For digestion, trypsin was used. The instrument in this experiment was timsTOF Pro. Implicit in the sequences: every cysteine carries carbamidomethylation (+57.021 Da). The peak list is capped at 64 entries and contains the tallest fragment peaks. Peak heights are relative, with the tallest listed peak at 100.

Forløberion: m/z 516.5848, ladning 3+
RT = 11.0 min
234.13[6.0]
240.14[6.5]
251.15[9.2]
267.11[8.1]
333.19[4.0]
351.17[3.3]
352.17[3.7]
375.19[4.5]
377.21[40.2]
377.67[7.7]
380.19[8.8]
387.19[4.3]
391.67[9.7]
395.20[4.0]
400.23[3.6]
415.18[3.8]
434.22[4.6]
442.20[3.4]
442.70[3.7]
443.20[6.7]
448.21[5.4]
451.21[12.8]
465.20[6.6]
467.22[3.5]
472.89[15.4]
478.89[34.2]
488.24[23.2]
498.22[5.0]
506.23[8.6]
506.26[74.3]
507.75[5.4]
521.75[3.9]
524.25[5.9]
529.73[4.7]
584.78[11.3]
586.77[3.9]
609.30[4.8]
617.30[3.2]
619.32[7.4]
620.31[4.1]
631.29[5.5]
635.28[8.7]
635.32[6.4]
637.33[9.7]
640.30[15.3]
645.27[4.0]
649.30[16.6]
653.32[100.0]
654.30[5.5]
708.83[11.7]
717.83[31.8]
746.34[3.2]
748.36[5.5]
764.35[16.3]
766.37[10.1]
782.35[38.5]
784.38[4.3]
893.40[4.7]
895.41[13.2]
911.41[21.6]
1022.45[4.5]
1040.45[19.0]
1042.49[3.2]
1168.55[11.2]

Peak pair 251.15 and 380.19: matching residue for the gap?
Delta = 129.04; match: glutamate (E) (residue mass 129.04).

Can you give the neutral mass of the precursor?
Neutral mass: 1546.733 Da; formula: (m/z − 1.00728) × 3.

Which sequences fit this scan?
IHEKEEEFETTR
Posterior probability: 0.99

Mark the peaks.
b_2 251.15 | int(HE) 267.11 | y_3 377.21 | b_3 380.19 | int(EKE) 387.19 | int(HEK) 395.20 | b_7++ 448.21 | y_4-H2O 488.24 | y_4 506.26 | b_8++ 521.75 | int(HEKE) 524.25 | y_9++ 584.78 | b_5-H2O 619.32 | b_5-NH3 620.31 | y_5-H2O 635.32 | b_5 637.33 | y_10-H2O++ 640.30 | y_10++ 649.30 | y_5 653.32 | y_11-H2O++ 708.83 | y_11++ 717.83 | b_6-H2O 748.36 | y_6-H2O 764.35 | b_6 766.37 | y_6 782.35 | y_7-H2O 893.40 | b_7 895.41 | y_7 911.41 | y_8-H2O 1022.45 | y_8 1040.45 | b_8 1042.49 | y_9 1168.55